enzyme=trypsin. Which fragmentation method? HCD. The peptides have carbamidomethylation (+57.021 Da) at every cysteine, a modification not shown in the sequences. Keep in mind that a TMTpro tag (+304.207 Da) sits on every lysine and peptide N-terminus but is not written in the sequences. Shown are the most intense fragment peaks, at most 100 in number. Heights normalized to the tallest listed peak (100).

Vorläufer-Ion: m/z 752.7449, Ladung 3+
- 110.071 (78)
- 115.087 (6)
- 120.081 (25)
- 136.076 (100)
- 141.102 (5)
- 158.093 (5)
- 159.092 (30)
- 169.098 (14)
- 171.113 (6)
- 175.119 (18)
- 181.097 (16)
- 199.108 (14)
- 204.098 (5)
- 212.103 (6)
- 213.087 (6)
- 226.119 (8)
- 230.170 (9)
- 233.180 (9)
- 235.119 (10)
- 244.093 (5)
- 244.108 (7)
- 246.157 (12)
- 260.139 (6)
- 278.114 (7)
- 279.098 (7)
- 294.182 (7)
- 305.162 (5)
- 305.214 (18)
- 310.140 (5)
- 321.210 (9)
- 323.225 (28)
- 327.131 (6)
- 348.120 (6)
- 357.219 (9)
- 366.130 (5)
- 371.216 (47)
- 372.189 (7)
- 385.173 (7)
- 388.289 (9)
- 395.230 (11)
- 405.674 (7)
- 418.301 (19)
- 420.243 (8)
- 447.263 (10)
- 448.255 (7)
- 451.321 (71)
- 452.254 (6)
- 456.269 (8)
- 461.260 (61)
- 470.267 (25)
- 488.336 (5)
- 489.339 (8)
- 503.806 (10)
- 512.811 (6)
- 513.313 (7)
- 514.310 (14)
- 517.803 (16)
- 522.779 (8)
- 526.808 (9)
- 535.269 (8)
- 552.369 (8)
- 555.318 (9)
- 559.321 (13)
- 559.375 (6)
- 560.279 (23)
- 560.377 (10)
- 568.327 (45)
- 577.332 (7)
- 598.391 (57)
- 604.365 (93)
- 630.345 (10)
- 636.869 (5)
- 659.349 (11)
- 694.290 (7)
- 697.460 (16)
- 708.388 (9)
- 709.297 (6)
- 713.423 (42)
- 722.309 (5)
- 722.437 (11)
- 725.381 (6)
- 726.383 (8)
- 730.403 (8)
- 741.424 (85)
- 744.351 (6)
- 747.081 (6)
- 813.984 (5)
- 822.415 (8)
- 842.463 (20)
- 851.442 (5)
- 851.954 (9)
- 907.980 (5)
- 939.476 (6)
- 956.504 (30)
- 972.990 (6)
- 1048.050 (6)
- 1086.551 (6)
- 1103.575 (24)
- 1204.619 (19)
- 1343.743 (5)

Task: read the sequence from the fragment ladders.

The precursor at m/z 752.7449, charge 3+, has a neutral mass of 2255.213 Da.

y ladder from the C-terminus, baseline water + proton = 19.018:
y1 451.321: +432.303 = K(+304.21)
y2 598.391: +147.070 = F
y3 713.423: +115.032 = D
y4 842.463: +129.040 = E
y5 956.504: +114.041 = N
y6 1103.575: +147.071 = F
y7 1204.619: +101.044 = T
Intact peptide (MH+) less the final y ion: 1051.60 = an unassigned stretch

b series | from N-terminus | start H+ (1.007):
b1 418.301: +417.294 = L/I with the terminal +304.21
b2 489.339: +71.038 = A
b3 604.365: +115.026 = D
b4 741.424: +137.059 = H

b 741.424 plus y 1204.619 differs from the neutral mass plus two protons by 311.18 = an unassigned stretch

Partial sequence: LADH[gap 311.18]TFNEDFK. Read L as L or I.

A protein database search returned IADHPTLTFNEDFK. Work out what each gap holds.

PTL accounts for the 311.18 gap (calc. 311.185).
Total: 2255.208 Da calculated, 2255.213 Da from the precursor.

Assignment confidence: high, 99%
Peak assignments: immonium H 110.071, immonium F 120.081, PT-CO internal 171.113, PT-H2O internal 181.097, PT internal 199.108, HP internal 235.119, NE internal 244.093, intact tag 305.214, b4²⁺ 371.216, b1 418.301, y1 451.321, b6-H2O²⁺ 461.260, b6²⁺ 470.267, b2 489.339, b7-H2O²⁺ 517.803, b7²⁺ 526.808, b8-H2O²⁺ 568.327, b8²⁺ 577.332, y2 598.391, b3 604.365, y8²⁺ 659.349, y3 713.423, b4 741.424, y4 842.463, y5-NH3 939.476, y5 956.504, y6-NH3 1086.551, y6 1103.575, y7 1204.619